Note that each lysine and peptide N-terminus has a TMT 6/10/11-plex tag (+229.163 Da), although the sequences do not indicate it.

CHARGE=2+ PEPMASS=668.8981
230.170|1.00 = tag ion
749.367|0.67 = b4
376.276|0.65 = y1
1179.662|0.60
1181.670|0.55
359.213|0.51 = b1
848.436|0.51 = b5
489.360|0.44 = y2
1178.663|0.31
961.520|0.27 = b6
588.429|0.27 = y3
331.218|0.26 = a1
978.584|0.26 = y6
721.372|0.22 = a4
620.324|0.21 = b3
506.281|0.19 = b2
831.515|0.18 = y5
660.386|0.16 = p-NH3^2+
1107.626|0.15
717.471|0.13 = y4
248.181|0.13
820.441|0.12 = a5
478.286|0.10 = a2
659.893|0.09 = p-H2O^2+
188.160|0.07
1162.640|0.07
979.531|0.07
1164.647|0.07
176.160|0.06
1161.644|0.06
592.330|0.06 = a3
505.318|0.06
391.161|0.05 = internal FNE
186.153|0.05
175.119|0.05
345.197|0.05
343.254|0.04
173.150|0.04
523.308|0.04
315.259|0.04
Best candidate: EFNEVLK
Probability: 0.99
Modifications: only the fixed ones
Molecular formula: C56[13C]8H103N11[15N]2O17
Mass error: +0.9 ppm
Protein match: Protein windbeutel (wbl, O44342)
Protein positions: 152-158
Precursor neutral mass: 1335.782 Da
Order not fixed by the main ion series: none

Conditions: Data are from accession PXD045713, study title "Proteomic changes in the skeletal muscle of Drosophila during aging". The sample originates from Drosophila melanogaster. Digestion enzyme: trypsin. MS2 spectra: HCD, acquired on Orbitrap Fusion.